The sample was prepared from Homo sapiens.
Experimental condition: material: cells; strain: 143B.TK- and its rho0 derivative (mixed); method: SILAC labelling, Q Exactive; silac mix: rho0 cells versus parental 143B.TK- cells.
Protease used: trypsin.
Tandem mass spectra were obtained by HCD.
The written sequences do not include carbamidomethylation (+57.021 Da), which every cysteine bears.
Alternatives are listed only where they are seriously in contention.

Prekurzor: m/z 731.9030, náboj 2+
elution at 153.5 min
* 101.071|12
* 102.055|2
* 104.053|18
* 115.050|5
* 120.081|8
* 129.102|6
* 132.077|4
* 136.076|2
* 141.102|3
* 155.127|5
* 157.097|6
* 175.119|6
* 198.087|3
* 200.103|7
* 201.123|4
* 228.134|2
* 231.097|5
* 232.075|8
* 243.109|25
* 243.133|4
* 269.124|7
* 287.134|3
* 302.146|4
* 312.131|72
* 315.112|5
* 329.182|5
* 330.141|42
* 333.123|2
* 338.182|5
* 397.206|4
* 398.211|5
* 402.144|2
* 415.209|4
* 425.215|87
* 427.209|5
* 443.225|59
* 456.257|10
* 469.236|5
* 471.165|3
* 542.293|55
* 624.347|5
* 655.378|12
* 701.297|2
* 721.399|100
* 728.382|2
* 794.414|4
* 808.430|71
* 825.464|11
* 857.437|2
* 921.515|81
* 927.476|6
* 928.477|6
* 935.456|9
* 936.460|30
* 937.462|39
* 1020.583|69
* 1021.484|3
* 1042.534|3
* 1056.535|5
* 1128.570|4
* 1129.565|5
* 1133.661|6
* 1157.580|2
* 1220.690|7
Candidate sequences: {"[+43.0058]-AQSLVISPPAPSPR": "very strong"}
PTMs: carbamylation on the N-terminus | Error: -1.7 ppm | From protein: Proliferation marker protein Ki-67 (MKI67, P46013) | Species: Homo sapiens | Neutral mass: 1461.791 Da | Order not shown by the fragments: P9-A10, P11-P13
Ions assigned:
101.071: imm Q
115.050: b1
175.119: y1
201.123: internal SL
243.109: b2
302.146: a3
312.131: b3-H2O
329.182: internal QSL
330.141: b3
425.215: b4-H2O
443.225: b4
456.257: y4
542.293: b5
624.347: y6
655.378: b6
721.399: y7
808.430: y8
921.515: y9
1020.583: y10
1133.661: y11
1220.690: y12